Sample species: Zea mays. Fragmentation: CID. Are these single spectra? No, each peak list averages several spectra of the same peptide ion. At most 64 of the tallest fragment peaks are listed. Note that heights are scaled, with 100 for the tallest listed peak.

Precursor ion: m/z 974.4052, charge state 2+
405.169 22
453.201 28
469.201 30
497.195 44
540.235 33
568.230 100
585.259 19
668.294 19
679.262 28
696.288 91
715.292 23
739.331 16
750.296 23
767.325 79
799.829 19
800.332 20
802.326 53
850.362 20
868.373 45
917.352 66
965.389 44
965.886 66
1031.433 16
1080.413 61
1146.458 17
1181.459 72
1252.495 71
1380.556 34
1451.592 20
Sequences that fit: {"YGEFAQATYDSFDYDR": "high, 99%"}
Intensity explained: 98%
Cleavages seen: 11 of 15
Marked peaks:
405.169 22 internal GEFA
453.201 28 y3
469.201 30 a4
497.195 44 b4
540.235 33 a5
568.230 100 b5
585.259 19 n/a
668.294 19 a6
679.262 28 b6-NH3
696.288 91 b6
715.292 23 y5
739.331 16 a7
750.296 23 b7-NH3
767.325 79 b7
799.829 19 y13++
800.332 20 y13++ iso1
802.326 53 y6
850.362 20 b8-H2O
868.373 45 b8
917.352 66 y7
965.389 44 p-H2O++
965.886 66 p-NH3++
1031.433 16 b9
1080.413 61 y8
1146.458 17 b10
1181.459 72 y9
1252.495 71 y10
1380.556 34 b12
1451.592 20 y12